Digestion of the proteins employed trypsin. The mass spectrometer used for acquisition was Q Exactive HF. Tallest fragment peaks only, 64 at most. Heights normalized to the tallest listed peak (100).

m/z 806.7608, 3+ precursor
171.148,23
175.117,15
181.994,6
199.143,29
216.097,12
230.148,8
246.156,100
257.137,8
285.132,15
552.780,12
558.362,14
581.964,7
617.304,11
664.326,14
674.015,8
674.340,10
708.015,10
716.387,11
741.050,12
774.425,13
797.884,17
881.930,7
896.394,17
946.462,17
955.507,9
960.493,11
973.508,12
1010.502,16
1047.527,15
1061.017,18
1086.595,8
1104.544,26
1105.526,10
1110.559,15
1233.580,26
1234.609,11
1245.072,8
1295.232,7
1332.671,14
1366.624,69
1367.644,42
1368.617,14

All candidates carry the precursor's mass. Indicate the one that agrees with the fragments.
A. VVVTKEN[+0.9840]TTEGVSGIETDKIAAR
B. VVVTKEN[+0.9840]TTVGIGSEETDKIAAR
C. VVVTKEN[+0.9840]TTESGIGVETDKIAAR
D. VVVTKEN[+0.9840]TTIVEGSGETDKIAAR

Candidate D. b and y ions matched: 10 for A, 10 for B, 10 for C and 17 for D.

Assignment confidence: 0.95
Labelled peaks: 246.156 y2, 199.143 b2, 1104.544 y11, 1233.580 y12, 171.148 a2, 1061.017 y20++, 946.462 y18++, 1010.502 y19++, 1110.559 y21++, 175.117 y1, 1047.527 y10, 558.362 y5, 1332.671 y13, 774.425 y7, 552.780 y11++, 973.508 b9, 617.304 y12++, 960.493 y9, 955.507 b9-H2O, 1086.595 b10, 230.148 int TK, 881.930 y17++